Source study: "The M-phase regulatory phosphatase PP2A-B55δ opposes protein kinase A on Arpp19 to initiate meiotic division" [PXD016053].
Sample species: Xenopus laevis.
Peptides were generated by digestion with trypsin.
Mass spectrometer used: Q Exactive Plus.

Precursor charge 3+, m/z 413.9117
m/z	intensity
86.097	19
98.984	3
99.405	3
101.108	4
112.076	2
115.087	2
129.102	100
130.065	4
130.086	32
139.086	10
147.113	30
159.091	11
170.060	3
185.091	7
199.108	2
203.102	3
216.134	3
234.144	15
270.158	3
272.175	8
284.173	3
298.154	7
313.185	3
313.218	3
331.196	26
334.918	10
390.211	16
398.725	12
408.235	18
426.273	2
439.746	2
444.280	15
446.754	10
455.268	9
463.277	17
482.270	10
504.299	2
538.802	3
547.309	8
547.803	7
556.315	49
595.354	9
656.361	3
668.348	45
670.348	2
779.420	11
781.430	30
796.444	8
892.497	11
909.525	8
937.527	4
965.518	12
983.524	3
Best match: KWIRPDLPSK [99%]
Chemical formula: C58H94N16O14
Theoretical neutral mass: 1238.7135 Da
Mass error: -0.2 ppm
Share of listed intensity explained: 74%
Bonds covered: 7 of 9
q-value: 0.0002
Residues the ladder does not order: I3-R4, P5-D6
Peak assignments: imm. L/I at 86.097, a1+ at 101.108, y1-H2O+ at 129.102, y1-NH3+ at 130.086, y1+ at 147.113, imm. W at 159.091, int. PS at 185.091, y2-H2O+ at 216.134, y2+ at 234.144, b4-NH3++ at 284.173, b2-NH3+ at 298.154, y3-H2O+ at 313.185, y3+ at 331.196, b6-NH3++ at 390.211, b6++ at 398.725, p-NH3+++ at 408.235, y4-H2O+ at 426.273, y4+ at 444.280, b7-NH3++ at 446.754, b7++ at 455.268, y8++ at 463.277, int. IRPD at 482.270, b9++ at 547.309, y9-NH3++ at 547.803, y9++ at 556.315, y6+ at 656.361, b6-NH3+ at 779.420, b6+ at 796.444, b7-NH3+ at 892.497, b7+ at 909.525